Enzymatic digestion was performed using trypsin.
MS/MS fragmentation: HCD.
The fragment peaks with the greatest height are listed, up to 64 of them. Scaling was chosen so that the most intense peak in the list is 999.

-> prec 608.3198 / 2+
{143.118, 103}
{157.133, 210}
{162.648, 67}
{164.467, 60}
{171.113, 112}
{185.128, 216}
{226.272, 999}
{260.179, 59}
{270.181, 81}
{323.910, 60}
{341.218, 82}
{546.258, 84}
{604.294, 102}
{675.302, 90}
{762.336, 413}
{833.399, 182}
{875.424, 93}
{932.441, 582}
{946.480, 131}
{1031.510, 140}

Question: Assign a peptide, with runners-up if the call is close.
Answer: ALVGLSEQGADR - very high, 99%

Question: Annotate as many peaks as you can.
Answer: 143.118 int GL-CO, 157.133 a2, 171.113 int GL, 185.128 b2, 270.181 int LVG, 341.218 b4, 546.258 y5, 675.302 y6, 762.336 y7, 875.424 y8, 932.441 y9, 1031.510 y10

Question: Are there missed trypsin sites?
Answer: There are none.

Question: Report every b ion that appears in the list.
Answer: b2 and b4.

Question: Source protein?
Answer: Argonaute-like protein (CHLRE_16g689647v5, A0A2K3CW87, Chlamydomonas reinhardtii), residues 432 to 443.